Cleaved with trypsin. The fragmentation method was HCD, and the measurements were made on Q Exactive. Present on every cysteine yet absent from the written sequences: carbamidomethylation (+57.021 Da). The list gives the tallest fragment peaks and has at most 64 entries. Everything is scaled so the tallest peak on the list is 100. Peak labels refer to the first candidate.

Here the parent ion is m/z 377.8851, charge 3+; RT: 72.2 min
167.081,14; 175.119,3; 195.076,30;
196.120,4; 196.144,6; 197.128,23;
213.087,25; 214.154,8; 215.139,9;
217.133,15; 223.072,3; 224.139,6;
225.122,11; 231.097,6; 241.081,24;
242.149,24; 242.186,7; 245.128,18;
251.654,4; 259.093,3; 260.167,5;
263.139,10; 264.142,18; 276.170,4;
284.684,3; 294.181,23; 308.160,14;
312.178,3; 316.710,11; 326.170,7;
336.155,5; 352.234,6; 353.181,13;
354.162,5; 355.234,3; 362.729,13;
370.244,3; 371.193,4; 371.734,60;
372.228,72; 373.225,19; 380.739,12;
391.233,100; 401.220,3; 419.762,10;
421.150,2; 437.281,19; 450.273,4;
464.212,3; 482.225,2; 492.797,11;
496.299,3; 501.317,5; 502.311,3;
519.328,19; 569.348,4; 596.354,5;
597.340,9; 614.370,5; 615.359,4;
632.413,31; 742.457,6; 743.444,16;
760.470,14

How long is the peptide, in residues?
The peptide is 9 residues long.

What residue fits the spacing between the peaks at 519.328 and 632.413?
A difference of 113.085 is observed; it matches leucine or isoleucine (L/I), residue mass 113.084.

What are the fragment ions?
y(3) 2+ 196.12, internal IQ-CO 214.15, internal PF-CO 217.13, a(2) 231.10, b(2)-H2O 241.08, internal IQ 242.15, internal LK 242.19, internal PF 245.13, y(4)-NH3 2+ 251.65, b(2) 259.09, y(4) 2+ 260.17, y(2)-H2O 276.17, y(2) 294.18, y(5) 2+ 316.71, internal EIQ-H2O 353.18, b(3)-H2O 354.16, internal IQL 355.23, internal QLK 370.24, internal EIQ 371.19, y(6)-NH3 2+ 372.23, y(3)-H2O 373.23, y(6) 2+ 380.74, y(3) 391.23, y(7) 2+ 437.28, b(4)-H2O 482.23, y(8)-H2O 2+ 492.80, y(4)-H2O 501.32, y(4) 519.33, y(5) 632.41, y(6)-NH3 743.44, y(6) 760.47

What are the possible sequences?
1. EEIQLKPFK, probability 0.99

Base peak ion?
The peak at m/z 391.233 comes from y(3), that is, the last 3 residues (PFK), charge 1+.

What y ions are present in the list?
y2, y3, y4, y5, y6 and y7.